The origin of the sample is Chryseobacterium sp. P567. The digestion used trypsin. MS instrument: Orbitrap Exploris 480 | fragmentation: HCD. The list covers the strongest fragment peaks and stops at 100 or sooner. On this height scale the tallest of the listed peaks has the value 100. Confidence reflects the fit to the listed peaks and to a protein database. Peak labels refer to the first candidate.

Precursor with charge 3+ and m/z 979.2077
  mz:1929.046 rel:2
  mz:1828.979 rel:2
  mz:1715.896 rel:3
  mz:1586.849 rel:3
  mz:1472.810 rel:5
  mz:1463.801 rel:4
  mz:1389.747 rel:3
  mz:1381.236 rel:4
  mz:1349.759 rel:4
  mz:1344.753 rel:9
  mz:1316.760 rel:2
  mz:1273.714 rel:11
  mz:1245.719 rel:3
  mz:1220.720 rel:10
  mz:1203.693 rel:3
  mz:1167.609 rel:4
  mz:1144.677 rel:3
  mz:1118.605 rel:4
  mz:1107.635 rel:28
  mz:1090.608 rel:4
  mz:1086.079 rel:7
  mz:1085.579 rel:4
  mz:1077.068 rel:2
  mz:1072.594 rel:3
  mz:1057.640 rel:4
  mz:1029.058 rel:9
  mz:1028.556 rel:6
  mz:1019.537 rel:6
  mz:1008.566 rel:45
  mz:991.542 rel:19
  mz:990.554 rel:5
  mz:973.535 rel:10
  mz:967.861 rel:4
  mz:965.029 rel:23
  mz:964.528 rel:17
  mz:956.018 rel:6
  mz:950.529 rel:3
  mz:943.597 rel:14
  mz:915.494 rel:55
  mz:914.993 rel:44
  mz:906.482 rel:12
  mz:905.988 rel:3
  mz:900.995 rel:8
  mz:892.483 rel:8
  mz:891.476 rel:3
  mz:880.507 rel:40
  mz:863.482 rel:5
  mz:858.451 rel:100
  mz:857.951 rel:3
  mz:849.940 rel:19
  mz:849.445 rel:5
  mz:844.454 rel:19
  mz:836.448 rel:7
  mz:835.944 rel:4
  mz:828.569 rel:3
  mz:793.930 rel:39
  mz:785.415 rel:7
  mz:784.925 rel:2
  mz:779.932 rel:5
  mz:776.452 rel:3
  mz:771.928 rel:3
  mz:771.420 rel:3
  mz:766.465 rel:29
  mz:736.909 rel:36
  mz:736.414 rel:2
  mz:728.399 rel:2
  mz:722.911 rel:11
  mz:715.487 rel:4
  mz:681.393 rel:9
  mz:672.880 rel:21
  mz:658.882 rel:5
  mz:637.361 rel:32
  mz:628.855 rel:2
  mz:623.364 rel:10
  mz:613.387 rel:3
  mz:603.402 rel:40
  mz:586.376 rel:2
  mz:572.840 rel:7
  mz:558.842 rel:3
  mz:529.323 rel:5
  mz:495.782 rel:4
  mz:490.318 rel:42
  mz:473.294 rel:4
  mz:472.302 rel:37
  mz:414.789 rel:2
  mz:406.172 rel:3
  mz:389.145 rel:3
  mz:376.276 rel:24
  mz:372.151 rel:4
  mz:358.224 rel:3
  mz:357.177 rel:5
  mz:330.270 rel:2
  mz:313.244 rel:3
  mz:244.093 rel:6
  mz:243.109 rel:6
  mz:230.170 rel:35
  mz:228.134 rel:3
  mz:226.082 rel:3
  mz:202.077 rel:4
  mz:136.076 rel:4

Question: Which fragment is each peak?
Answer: 136.076 -> immonium Y, 226.082 -> int NE-18, 228.134 -> int VQ, 230.170 -> cleaved tag, 243.109 -> int QN, 244.093 -> int NE, 357.177 -> int NEL, 372.151 -> int QNE, 376.276 -> y1, 406.172 -> int QNY, 414.789 -> b3^2, 472.302 -> b4^2, 473.294 -> y2-17, 490.318 -> y2, 529.323 -> b5^2, 572.840 -> b6^2, 586.376 -> y3-17, 603.402 -> y3, 637.361 -> b7^2, 672.880 -> b8^2, 715.487 -> b2, 728.399 -> b9-17^2, 736.909 -> b9^2, 766.465 -> y4, 784.925 -> b10-18^2, 785.415 -> b10-17^2, 793.930 -> b10^2, 828.569 -> b3, 849.445 -> b11-18^2, 849.940 -> b11-17^2, 858.451 -> b11^2, 863.482 -> y5-17, 880.507 -> y5, 905.988 -> b12-18^2, 906.482 -> b12-17^2, 914.993 -> b12^2, 915.494 -> b12^2 isotope, 943.597 -> b4, 956.018 -> b13-17^2, 964.528 -> b13^2, 965.029 -> b13^2 isotope, 973.535 -> precursor-17^3, 991.542 -> y6-17, 1008.566 -> y6, 1028.556 -> b14^2, 1029.058 -> b14^2 isotope, 1057.640 -> b5, 1077.068 -> b15-17^2, 1085.579 -> b15^2, 1086.079 -> b15^2 isotope, 1090.608 -> y7-17, 1107.635 -> y7, 1144.677 -> b6, 1203.693 -> y8-17, 1220.720 -> y8, 1245.719 -> a7, 1273.714 -> b7, 1316.760 -> a8, 1344.753 -> b8, 1349.759 -> y9, 1463.801 -> y10, 1472.810 -> b9, 1586.849 -> b10, 1715.896 -> b11, 1828.979 -> b12

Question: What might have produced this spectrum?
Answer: (+229.16)-QK(+229.16)LDNSEAQNELVQNYLNK(+229.16) (prob. 0.99)